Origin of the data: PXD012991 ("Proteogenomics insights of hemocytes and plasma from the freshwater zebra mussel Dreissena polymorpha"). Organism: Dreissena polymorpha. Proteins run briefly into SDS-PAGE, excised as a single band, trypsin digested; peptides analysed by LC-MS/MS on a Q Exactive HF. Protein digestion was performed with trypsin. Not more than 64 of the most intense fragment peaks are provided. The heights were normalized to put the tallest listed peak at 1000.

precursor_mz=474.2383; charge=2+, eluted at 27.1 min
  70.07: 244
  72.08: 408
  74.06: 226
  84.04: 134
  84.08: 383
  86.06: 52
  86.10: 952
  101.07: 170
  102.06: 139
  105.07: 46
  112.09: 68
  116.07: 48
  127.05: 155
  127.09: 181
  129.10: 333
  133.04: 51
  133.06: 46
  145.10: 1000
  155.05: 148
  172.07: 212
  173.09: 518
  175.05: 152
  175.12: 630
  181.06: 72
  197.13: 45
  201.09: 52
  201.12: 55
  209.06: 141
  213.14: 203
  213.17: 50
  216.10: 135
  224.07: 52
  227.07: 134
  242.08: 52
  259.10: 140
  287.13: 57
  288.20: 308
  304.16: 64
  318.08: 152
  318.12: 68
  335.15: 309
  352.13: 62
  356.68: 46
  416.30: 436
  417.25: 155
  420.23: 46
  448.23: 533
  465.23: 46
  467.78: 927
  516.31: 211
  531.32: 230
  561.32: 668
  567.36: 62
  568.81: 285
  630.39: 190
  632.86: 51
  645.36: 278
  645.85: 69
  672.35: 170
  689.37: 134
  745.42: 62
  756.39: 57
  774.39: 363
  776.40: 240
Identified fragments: 175.12 [y1] | 335.15 [y2] | 448.23 [y3] | 561.32 [y4] | 689.37 [y5] | 776.40 [y6] | 172.07 [b2] | 259.10 [b3] | 318.12 [y2-NH3] | 672.35 [y5-NH3] | 155.05 [b2-NH3] | 242.08 [b3-NH3] | 465.23 [prec-H2O++] | 84.04 [immonium Q-NH3] | 86.10 [immonium L/I] | 101.07 [immonium Q] | 112.09 [immonium R-NH3] | 133.04 [immonium C(cam)]
Assignment: GNSQLLC(+57.02)R
Probability: 99%
Chemical formula: C37H66N14O13S
Intensity explained: 34%
Bond coverage: 6 of 7
Precursor neutral mass: 946.462 Da
Probably co-isolated: TAEEVIER/2 at m/z 473.74, with 173.09 [b2] | 304.16 [y2] | 417.25 [y3] | 516.31 [y4] | 645.36 [y5] | 774.39 [y6]